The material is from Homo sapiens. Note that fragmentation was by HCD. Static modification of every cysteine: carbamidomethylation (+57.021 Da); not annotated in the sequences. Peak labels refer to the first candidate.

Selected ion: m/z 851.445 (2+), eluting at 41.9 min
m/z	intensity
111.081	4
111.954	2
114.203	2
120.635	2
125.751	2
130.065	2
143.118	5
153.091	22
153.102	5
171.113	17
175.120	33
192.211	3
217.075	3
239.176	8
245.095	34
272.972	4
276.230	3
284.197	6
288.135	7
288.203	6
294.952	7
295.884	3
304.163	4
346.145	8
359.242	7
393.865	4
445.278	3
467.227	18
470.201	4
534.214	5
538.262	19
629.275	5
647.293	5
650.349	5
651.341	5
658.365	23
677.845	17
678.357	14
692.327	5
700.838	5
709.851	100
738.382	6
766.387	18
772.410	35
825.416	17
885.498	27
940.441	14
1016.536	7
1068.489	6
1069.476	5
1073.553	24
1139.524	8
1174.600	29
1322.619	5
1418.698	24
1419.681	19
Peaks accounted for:
  709.851 y13^2
  772.410 y7
  245.095 PM[Oxidation] internal
  175.120 y1
  1174.600 y11
  885.498 y8
  1418.698 y13
  1073.553 y10
  658.365 y6
  766.387 y14^2
  171.113 b2
  346.145 PM[Oxidation]T internal
  1016.536 y9
  359.242 y3
  284.197 b3
  288.203 y2
  143.118 a2
  700.838 y13-18^2
  647.293 PM[Oxidation]TGMI internal
  153.102 b2-18
Sequence: VAIPM[Oxidation]TGMINGNQAIR
Chance of being right: 99%
Modifications: oxidation on M5 | Theoretical neutral mass: 1700.8702 Da | Share of listed intensity explained: 61% | Cleavages seen: 11 of 15 | Species: Homo sapiens